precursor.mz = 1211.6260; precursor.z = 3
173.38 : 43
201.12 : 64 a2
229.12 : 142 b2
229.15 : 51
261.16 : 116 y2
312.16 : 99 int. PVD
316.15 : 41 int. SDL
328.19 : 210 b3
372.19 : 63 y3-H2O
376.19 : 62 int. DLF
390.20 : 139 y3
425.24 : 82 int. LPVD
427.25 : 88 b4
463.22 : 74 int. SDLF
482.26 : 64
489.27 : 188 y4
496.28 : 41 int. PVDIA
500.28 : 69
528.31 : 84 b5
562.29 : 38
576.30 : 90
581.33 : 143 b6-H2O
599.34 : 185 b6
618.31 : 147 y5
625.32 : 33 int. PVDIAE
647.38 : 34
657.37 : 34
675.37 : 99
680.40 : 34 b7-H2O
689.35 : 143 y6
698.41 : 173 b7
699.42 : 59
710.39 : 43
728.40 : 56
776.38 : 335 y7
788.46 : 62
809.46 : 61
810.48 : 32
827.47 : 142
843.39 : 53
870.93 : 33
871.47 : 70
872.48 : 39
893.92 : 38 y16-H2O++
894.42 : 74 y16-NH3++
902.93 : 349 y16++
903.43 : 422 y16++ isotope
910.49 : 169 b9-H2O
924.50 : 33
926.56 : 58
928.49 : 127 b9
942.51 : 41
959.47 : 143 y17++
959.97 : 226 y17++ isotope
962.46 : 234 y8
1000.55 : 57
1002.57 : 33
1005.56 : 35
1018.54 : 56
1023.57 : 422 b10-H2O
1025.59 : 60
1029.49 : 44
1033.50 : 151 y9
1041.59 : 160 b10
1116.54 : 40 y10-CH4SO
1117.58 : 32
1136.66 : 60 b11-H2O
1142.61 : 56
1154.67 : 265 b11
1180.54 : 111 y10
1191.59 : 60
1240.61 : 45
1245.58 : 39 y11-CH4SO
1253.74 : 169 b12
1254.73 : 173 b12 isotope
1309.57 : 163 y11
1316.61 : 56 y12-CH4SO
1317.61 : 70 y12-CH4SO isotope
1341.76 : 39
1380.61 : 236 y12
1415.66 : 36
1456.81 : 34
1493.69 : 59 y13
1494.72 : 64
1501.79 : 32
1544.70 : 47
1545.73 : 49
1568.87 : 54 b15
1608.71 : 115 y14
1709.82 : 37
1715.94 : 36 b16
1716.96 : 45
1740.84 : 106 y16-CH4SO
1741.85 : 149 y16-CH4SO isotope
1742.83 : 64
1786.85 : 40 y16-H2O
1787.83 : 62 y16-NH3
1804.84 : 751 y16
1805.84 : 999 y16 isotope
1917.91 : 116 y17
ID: DLVVTAVETLLVSDLFLPVDIAEM(+15.99)AWSAEVENK
Assignment confidence: almost certain, 99%
Modified residues: oxidation on M24; Chemical formula: C164H262N36O54S; Explained intensity: 80%; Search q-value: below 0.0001; Residues the ladder does not order: D1-L2, E8-T9, S13-L15, P18-V19, N32-K33

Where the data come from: Source species: Ferrimicrobium acidiphilum DSM 19497. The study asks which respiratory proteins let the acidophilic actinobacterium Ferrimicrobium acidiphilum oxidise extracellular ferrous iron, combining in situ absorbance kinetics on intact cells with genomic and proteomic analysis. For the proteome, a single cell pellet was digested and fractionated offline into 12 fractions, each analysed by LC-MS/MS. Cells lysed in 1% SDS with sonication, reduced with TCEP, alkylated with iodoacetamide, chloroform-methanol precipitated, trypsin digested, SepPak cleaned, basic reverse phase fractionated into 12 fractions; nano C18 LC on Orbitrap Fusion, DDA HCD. Cleaved with trypsin. Mass spectrometer: Orbitrap Fusion. Fragmentation method: HCD.